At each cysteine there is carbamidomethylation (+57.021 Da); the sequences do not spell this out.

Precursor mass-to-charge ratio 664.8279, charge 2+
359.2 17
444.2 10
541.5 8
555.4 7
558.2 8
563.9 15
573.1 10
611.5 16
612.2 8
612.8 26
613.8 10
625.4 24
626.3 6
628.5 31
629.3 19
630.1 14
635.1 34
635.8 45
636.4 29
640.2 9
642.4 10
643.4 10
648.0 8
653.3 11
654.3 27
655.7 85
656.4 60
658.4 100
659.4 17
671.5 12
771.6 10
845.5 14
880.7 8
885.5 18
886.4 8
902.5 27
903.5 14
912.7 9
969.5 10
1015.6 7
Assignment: ALELGGYPEDHK
Est. probability: 99%
Calculated monoisotopic mass: 1327.6408 Da; Share of listed intensity explained: 28%; Residues whose order the peaks leave open: A1-L2, P8-K12
Peak annotations: 655.7 = parent-H2O++; 902.5 = y8; 625.4 = y5; 885.5 = y8-NH3; 845.5 = y7; 903.5 = y8 isotope; 573.1 = y10++; 912.7 = b9-H2O; 541.5 = b6; 886.4 = y8-NH3 isotope; 1015.6 = y9; 626.3 = y5 isotope

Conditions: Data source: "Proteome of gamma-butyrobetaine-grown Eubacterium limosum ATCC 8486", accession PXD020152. Organism of origin: Eubacterium limosum. Experimental condition: strain: ATCC 8486; genome: CP019962.1; material: cells; treatment: gamma-butyrobetaine as growth substrate; dose: 50 mM; medium: defined anaerobic low salt medium. The peptides result from digestion with trypsin. Data were collected on Orbitrap Fusion. Expect fragment mass errors of up to 0.5 m/z.